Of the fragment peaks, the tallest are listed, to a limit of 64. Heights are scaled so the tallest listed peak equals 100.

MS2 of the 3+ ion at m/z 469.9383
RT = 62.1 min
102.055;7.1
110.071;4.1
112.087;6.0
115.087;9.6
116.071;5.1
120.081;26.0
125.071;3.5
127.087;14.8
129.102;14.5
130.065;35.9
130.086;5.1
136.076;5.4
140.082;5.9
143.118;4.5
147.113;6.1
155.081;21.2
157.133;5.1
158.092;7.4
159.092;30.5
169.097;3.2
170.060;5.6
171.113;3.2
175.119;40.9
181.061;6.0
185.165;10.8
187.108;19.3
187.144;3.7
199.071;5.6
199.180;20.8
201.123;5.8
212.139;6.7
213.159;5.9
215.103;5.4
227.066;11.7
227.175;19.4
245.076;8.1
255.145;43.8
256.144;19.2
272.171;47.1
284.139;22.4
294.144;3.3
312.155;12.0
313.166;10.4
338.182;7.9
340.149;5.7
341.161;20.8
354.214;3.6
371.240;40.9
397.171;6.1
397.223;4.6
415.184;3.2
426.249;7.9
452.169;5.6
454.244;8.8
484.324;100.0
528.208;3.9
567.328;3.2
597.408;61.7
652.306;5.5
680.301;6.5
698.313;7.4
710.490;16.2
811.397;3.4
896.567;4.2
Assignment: EDIGPWLILVPR
Estimated confidence: 0.99
Modified residues: none | Calculated mass: 1406.7922 Da | Backbone bonds with an ion: 9 of 11 | Source protein: HIT domain-containing protein (VSAL_I2174, B6EII9) | Position in protein: 29-40 | Measured neutral mass: 1406.793 Da
Identified fragments: 102.055 (a1); 112.087 (immonium R-NH3); 127.087 (int. GP-CO); 143.118 (int. IG-CO); 155.081 (int. GP); 158.092 (y1-NH3); 159.092 (immonium W); 171.113 (int. IG); 175.119 (y1); 185.165 (int. LV-CO); 199.180 (int. LI-CO); 213.159 (int. LV); 227.066 (b2-H2O); 227.175 (int. LI); 245.076 (b2); 255.145 (y2-NH3); 256.144 (int. PW-CO); 272.171 (y2); 284.139 (int. PW); 340.149 (b3-H2O); 341.161 (int. GPW); 354.214 (y3-NH3); 371.240 (y3); 397.171 (b4-H2O); 397.223 (int. PWL); 415.184 (b4); 454.244 (int. IGPW); 484.324 (y4); 597.408 (y5); 680.301 (b6-H2O); 698.313 (b6); 710.490 (y6); 811.397 (b7); 896.567 (y7)

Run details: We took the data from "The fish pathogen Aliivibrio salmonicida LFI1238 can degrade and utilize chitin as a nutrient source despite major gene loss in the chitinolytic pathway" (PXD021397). The sample is from Aliivibrio salmonicida LFI1238. Protease used: trypsin. Tandem mass spectra were obtained on Q Exactive by means of HCD fragmentation.